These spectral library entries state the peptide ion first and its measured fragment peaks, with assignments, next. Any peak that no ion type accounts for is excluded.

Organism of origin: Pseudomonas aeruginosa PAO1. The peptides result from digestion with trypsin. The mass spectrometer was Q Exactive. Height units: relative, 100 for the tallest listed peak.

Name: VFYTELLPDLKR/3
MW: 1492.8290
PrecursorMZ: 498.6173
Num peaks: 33
120.081 59 imm(F)
136.075 36 imm(Y)
175.118 11 y(1)
201.123 48 int DL-CO
203.102 5 int TE-CO
213.086 4 int PD
215.138 5 int EL-CO
219.148 48 a(2)
229.117 6 int DL
231.097 14 int TE
237.123 11 int YT-CO
243.134 8 int EL
247.107 11 int YT-H2O
247.144 16 b(2)
265.118 9 int YT
283.143 10 int FY-CO
311.138 4 int FY
314.692 15 y(5)²⁺
344.180 18 int TEL
371.233 3 y(6)²⁺
376.148 10 int YTE-H2O
394.160 10 int YTE
416.296 16 y(3)
507.245 8 int YTEL
531.326 6 y(4)
542.819 7 y(9)²⁺
611.346 3 y(5)-NH3
624.352 7 y(10)²⁺
628.376 100 y(5)
741.459 26 y(6)
854.545 23 y(7)
983.582 19 y(8)
1084.630 11 y(9)
Estimated probability: 99%